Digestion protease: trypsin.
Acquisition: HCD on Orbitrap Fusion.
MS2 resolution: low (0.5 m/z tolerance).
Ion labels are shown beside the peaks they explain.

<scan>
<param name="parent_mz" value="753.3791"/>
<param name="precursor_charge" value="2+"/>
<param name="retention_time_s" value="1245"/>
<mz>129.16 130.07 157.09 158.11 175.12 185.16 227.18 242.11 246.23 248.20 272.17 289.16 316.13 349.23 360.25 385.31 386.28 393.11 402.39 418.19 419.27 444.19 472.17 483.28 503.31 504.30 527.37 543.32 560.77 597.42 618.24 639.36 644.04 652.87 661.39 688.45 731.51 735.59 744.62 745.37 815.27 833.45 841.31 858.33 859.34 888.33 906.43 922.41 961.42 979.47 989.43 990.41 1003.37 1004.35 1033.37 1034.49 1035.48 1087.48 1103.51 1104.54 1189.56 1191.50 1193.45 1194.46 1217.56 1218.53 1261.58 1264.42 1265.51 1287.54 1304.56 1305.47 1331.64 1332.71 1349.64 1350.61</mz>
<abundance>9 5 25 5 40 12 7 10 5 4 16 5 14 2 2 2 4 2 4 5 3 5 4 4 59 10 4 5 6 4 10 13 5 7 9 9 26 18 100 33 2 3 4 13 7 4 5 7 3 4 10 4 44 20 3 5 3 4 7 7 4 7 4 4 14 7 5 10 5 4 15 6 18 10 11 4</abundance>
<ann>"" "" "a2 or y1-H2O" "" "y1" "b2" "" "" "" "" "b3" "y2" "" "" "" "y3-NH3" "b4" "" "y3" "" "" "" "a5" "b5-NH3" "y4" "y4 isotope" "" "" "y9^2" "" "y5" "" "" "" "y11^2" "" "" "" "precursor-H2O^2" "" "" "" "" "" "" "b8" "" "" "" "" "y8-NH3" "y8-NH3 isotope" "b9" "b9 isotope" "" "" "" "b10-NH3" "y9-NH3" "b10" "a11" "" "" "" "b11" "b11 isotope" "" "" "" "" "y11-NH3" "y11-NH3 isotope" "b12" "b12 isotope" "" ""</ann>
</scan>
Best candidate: ALSNNMTRDTLNR
How sure: 0.99
Mods: none
Molecular formula: C59H104N22O22S
Calculated monoisotopic mass: 1504.7416 Da
Matched intensity: 61%
Backbone bonds with an ion: 8 of 12
Order not fixed by the main ion series: A1-L2, N5-R8